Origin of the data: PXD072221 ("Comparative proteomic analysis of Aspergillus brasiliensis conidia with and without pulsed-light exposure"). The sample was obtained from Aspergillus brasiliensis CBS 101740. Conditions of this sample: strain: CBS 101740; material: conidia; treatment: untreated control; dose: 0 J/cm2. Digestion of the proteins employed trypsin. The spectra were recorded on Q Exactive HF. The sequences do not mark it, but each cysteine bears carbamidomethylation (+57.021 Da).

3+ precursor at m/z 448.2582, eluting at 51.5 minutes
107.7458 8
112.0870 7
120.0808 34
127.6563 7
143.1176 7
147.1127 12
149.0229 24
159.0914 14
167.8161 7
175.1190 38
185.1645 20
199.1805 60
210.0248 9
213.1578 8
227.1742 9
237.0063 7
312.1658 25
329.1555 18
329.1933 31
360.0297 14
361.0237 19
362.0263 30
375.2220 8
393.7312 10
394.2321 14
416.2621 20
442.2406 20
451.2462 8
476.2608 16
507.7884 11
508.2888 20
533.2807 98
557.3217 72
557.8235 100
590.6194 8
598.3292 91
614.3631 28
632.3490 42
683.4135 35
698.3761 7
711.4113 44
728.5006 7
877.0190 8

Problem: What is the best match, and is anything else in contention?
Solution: RGDIVGIVGFPGR, confident

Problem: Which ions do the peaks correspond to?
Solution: imm R-NH3 at 112.0870, imm F at 120.0808, y1 at 175.1190, int IV-CO at 185.1645, int IV at 213.1578, y3-NH3 at 312.1658, b3 at 329.1555, y3 at 329.1933, b4 at 442.2406, y4 at 476.2608, b10(2+) at 507.7884, y5 at 533.2807, b6 at 598.3292, y6 at 632.3490, a7 at 683.4135, b7 at 711.4113

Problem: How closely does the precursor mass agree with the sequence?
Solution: The m/z calculates to 448.2578, so the error is +0.8 ppm.